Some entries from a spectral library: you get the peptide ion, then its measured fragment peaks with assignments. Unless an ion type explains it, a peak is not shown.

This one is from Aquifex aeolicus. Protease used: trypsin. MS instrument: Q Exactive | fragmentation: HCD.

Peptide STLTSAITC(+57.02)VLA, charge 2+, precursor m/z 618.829
161.092 190 a2
171.076 189 b2-H2O
185.165 166 internal-VL-CO
189.087 357 b2
203.139 999 y2
213.159 181 internal-VL
215.139 195 internal-TL
232.111 250 internal-C(+57.02)V-CO
260.105 229 internal-C(+57.02)V
262.085 358 internal-TC(+57.02)
284.160 581 b3-H2O
361.153 592 internal-TC(+57.02)V
373.208 177 internal-LTSA
385.207 136 b4-H2O
403.219 223 b4
474.238 358 internal-ITC(+57.02)V
543.276 499 b6-H2O
561.287 427 b6
656.360 368 b7-H2O
674.371 469 b7
757.408 275 b8-H2O
775.419 190 b8
917.439 249 b9-H2O
935.442 153 b9
Match probability: 99%

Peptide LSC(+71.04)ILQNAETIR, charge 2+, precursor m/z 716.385
173.129 98 a2
175.119 165 y1
199.181 88 internal-IL-CO
201.123 75 b2
227.175 79 internal-IL
260.142 168 internal-C(+71.04)I-CO
288.137 152 internal-C(+71.04)I
355.234 156 internal-ILQ
357.159 305 b3-H2O
375.171 167 b3
589.330 175 y5
601.333 97 b5
703.381 305 y6
814.396 133 y7-NH3
831.430 803 y7
944.515 999 y8
1057.596 288 y9
1058.609 344 y9 M+1
1231.631 107 y10
Match probability: 90%

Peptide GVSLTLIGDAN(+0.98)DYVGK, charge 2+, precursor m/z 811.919
201.123 440 internal-SL
204.135 337 y2
226.119 192 b3-H2O
244.130 216 b3
284.159 131 internal-SLT-H2O
302.172 130 internal-SLT
303.203 166 y3
339.203 231 b4-H2O
466.266 230 y4
553.337 213 b6-H2O
571.346 136 b6
581.293 232 y5
696.320 240 y6
767.358 346 y7
882.387 187 y8
939.402 999 y9
1052.502 876 y10
1165.569 279 y11
1266.631 236 y12
Match probability: 99%